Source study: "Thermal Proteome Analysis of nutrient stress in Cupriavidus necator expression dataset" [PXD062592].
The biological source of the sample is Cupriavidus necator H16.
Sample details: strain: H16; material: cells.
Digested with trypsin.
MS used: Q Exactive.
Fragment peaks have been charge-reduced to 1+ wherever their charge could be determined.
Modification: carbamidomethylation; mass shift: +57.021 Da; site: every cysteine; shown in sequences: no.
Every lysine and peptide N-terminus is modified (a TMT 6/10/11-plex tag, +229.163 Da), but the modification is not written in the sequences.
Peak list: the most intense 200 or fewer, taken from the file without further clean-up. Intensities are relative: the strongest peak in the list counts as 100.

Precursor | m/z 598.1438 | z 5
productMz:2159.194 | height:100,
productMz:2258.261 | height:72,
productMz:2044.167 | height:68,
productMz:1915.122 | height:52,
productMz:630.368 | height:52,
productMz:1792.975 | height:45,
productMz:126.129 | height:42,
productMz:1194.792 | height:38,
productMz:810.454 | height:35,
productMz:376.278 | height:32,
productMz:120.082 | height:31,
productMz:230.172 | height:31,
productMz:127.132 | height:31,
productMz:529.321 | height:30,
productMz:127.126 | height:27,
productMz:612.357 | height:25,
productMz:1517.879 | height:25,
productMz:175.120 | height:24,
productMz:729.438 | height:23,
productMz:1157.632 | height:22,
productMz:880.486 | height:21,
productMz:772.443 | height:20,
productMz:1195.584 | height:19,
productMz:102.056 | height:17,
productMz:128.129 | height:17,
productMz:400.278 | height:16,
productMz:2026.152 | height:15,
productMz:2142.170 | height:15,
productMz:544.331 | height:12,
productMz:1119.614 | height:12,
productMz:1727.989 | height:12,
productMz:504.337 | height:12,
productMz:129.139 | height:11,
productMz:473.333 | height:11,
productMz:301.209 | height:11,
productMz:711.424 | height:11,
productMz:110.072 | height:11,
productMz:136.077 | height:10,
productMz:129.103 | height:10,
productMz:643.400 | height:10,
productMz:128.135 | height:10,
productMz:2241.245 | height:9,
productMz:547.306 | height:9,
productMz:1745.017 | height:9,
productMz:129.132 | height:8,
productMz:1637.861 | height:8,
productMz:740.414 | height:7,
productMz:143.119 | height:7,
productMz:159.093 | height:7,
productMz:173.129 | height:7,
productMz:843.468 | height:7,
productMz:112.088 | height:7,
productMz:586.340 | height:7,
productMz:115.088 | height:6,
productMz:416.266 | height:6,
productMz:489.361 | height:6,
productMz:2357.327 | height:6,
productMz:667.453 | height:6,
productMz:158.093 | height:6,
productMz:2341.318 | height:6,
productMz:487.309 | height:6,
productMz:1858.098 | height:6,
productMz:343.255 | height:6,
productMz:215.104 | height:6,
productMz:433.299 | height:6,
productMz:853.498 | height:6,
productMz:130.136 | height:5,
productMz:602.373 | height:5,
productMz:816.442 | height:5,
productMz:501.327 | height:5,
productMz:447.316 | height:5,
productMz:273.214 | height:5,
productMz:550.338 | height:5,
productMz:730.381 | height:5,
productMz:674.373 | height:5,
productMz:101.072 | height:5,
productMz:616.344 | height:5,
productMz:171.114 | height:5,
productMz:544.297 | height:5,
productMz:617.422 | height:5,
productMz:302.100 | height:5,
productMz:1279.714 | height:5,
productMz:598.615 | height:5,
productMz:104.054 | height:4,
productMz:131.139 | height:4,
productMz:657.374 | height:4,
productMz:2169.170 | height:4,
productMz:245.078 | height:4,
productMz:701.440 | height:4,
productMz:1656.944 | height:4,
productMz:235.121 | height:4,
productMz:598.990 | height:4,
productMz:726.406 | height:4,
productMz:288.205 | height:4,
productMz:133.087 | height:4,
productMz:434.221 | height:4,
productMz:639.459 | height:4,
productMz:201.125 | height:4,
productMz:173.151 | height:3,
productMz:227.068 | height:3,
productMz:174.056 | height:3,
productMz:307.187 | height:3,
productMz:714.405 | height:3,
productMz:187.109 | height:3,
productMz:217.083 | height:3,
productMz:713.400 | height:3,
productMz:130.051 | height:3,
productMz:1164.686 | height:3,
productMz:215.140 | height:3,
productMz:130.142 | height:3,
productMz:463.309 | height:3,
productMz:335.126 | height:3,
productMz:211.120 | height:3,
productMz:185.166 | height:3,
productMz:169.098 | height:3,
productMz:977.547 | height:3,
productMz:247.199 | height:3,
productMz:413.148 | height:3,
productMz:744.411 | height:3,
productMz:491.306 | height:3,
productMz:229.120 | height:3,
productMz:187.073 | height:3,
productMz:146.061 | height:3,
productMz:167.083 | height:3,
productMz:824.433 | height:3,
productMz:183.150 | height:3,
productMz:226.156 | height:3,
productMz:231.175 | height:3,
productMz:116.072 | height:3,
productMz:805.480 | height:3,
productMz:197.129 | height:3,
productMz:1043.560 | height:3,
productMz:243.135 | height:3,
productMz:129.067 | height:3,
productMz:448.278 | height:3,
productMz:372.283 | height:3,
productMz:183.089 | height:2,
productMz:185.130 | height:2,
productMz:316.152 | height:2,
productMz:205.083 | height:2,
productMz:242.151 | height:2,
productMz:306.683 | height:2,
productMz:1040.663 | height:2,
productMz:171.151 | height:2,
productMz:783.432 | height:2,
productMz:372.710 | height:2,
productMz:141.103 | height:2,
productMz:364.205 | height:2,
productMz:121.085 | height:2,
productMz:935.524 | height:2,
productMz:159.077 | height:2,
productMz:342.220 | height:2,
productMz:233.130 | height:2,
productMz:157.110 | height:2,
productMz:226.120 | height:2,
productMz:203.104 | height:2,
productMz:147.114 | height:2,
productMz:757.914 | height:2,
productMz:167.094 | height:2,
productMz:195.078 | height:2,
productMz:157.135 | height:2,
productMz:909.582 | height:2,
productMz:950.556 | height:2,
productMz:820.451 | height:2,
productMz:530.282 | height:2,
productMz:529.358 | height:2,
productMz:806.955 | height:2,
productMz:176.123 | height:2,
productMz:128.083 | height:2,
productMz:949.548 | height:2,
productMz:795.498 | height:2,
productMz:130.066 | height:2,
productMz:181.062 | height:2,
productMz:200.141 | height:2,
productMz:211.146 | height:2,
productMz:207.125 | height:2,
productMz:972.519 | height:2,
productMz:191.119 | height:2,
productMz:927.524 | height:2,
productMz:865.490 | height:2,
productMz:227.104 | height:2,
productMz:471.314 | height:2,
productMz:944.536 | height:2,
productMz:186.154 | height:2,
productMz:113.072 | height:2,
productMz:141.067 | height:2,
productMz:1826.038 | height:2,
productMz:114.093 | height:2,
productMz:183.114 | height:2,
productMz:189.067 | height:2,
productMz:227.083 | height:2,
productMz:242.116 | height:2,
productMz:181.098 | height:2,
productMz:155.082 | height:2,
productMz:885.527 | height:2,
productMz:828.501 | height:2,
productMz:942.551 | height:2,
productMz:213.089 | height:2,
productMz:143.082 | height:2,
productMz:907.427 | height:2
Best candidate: AVQ[Deamidated]TVVDEGLARPTLIGRPHVIQMR
Probability correct: 0.99
Competing matches: none found
Mods: deamidation on Q3
Formula: C128[13C]4H225N38[15N]O37S
Theoretical neutral mass: 2985.6749 Da
Precursor error: +2.6 ppm
Share of listed intensity explained: 60%
Bond coverage: 17 of 24
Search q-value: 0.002
Organism: Cupriavidus necator
Stretches of unproven order: A11-R12, P13-R18, Q23-M24
Fragment assignments:
101.072: imm Q
102.056: imm E
104.054: imm M
110.072: imm H
112.088: imm R-NH3
126.129: tag reporter
127.126: tag reporter
127.132: tag reporter
128.129: tag reporter
128.135: tag reporter
129.132: tag reporter
129.139: tag reporter
130.136: tag reporter
130.142: tag reporter
131.139: tag reporter
143.119: internal GL-CO
157.110: y1-H2O
157.135: internal LA-CO
158.093: y1-NH3
159.077: internal EG-CO
171.114: internal GL
173.129: internal TV-CO
175.120: y1
176.123: y1 M+1
183.114: internal TV-H2O
185.130: internal LA
187.073: internal EG
187.109: internal VD-CO
197.129: internal TL-H2O
201.125: internal TV
207.125: internal PH-CO
215.104: internal VD
215.140: internal TL
217.083: internal DE-CO
227.068: internal DE-H2O
229.120: internal VQ[Deamidated]
230.172: intact tag
231.175: intact tag M+1
235.121: internal PH
242.151: internal IQ
245.078: internal DE
273.214: a1
301.209: b1
302.100: internal DEG
372.283: a2
400.278: b2
434.221: y3
501.327: a3
529.321: b3
530.282: y4-NH3
547.306: y4
602.373: a4
612.357: b4-H2O
630.368: b4
701.440: a5
711.424: b5-H2O
726.406: b12-H2O^2
729.438: b5
783.432: y6
828.501: b6
880.486: y7
949.548: y17-NH3^2
1517.879: y13
1656.944: y14-NH3
1727.989: y15-NH3
1745.017: y15
1858.098: y16
1915.122: y17
2026.152: y18-H2O
2044.167: y18
2142.170: y19-NH3
2159.194: y19
2241.245: y20-NH3
2258.261: y20
2341.318: b20
2357.327: y21